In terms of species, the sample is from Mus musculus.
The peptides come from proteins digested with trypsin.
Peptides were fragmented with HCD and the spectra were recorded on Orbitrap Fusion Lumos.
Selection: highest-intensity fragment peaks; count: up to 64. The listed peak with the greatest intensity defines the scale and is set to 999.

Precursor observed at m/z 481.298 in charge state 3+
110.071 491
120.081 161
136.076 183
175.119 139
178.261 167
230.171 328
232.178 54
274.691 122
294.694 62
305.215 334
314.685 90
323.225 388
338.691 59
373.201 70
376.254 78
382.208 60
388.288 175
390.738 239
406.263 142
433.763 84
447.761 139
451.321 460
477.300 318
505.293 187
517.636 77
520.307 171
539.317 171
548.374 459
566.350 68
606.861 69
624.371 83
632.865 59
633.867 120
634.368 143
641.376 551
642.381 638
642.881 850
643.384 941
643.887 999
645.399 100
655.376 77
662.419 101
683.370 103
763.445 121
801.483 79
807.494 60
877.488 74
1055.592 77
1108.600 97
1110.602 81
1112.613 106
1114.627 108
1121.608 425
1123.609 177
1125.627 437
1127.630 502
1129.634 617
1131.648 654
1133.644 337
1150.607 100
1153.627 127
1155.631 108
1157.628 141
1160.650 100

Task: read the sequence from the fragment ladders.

The precursor at m/z 481.298 with charge 3+ has a neutral mass of 1440.872 Da.

From a start of water plus a proton (19.018), the y ions read from the C-terminal end:
y1 451.321: +432.303 = K(+304.21)
y2 548.374: +97.053 = P
y3 662.419: +114.045 = N
MH+ - last y ion: 779.46 = unidentified residues

b-ion ladder, read starting at the N-terminus, from a single proton (1.007):
b1 406.263: +405.256 = T with the terminal +304.21
b2 477.300: +71.037 = A
b3 624.371: +147.071 = F

b 624.371 plus y 662.419 differs from the neutral mass plus two protons by 156.10 = R

The peptide matched here is [TMTpro]-TAFRNPK[TMTpro]; its mass is calculated as 1440.870 Da.

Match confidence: secure
Peak labels: imm. F 120.081; y2++ 274.691; whole tag 305.215; b4++ 390.738; b1+ 406.263; b5++ 447.761; y1+ 451.321; b2+ 477.300; y2+ 548.374; b3+ 624.371; y3+ 662.419; b4-NH3+ 763.445; b5-NH3+ 877.488